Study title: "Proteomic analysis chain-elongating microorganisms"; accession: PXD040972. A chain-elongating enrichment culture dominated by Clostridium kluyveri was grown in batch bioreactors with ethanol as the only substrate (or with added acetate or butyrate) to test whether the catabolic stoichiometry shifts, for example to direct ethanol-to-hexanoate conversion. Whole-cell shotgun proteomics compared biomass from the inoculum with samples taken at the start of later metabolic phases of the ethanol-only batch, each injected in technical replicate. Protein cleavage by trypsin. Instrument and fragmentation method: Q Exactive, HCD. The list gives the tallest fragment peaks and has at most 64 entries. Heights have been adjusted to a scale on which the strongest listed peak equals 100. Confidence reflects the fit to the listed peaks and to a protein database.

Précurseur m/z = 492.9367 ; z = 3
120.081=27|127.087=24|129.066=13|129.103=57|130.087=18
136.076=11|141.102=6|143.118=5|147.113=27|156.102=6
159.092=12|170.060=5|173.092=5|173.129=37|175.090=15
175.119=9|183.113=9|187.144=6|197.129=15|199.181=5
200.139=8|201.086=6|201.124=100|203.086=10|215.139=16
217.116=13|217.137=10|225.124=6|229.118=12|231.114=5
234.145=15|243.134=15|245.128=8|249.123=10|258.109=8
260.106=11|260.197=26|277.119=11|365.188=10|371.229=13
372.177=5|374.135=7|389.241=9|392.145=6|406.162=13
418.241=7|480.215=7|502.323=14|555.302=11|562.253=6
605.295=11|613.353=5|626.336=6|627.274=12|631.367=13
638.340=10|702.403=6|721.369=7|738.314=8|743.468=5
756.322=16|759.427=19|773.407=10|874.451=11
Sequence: AKFEEIGAEIELK
Conf.: very strong, 99%
Formula: C67H109N15O22
Monoisotopic mass: 1475.7872 Da
Explained intensity: 34%
Peak labels:
120.081=27 "imm F"|127.087=24 "?"|129.066=13 "?"|129.103=57 "y1-H2O"|130.087=18 "y1-NH3"
136.076=11 "?"|141.102=6 "?"|143.118=5 "?"|147.113=27 "y1"|156.102=6 "?"
159.092=12 "?"|170.060=5 "?"|173.092=5 "?"|173.129=37 "?"|175.090=15 "?"
175.119=9 "?"|183.113=9 "b2-NH3"|187.144=6 "?"|197.129=15 "?"|199.181=5 "?"
200.139=8 "b2"|201.086=6 "?"|201.124=100 "?"|203.086=10 "?"|215.139=16 "?"
217.116=13 "?"|217.137=10 "?"|225.124=6 "?"|229.118=12 "?"|231.114=5 "?"
234.145=15 "?"|243.134=15 "?"|245.128=8 "?"|249.123=10 "?"|258.109=8 "int(GAE)"
260.106=11 "?"|260.197=26 "y2"|277.119=11 "?"|365.188=10 "?"|371.229=13 "y3-H2O"
372.177=5 "int(EEI)"|374.135=7 "?"|389.241=9 "y3"|392.145=6 "?"|406.162=13 "int(FEE)"
418.241=7 "?"|480.215=7 "?"|502.323=14 "y4"|555.302=11 "?"|562.253=6 "?"
605.295=11 "b5"|613.353=5 "y5-H2O"|626.336=6 "?"|627.274=12 "?"|631.367=13 "y5"
638.340=10 "?"|702.403=6 "y6"|721.369=7 "?"|738.314=8 "?"|743.468=5 "?"
756.322=16 "?"|759.427=19 "y7"|773.407=10 "?"|874.451=11 "?"